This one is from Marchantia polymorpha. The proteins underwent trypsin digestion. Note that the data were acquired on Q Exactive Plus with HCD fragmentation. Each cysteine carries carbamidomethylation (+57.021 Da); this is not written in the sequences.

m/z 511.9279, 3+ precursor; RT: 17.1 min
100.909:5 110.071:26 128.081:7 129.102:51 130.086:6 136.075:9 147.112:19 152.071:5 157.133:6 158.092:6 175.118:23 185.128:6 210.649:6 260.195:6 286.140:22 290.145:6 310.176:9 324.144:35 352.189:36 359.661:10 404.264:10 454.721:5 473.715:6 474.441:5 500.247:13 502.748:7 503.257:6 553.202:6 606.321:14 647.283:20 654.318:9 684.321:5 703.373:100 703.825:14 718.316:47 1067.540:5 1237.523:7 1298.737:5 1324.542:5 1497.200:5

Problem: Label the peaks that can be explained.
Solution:
175.118	y1 +R
404.264	y3 +TK
606.321	y5 +SD
703.373	y6 +P
352.189	y6(2+)
500.247	b6
647.283	b7 +M[Oxidation]
324.144	b7(2+)
718.316	b8 +A
359.661	b8(2+)
158.092	y1-NH3
654.318	b8-CH4SO
157.133	internal AL-CO
185.128	internal AL

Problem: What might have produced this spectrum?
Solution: KADGAGM[Oxidation]ALPSDTKR
ID confidence: 99%

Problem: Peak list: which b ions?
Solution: b6, b7 and b8.

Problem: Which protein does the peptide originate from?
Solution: AP-1 complex subunit gamma (AXG93_684s1310, A0A176W8X5), residues 733 to 747.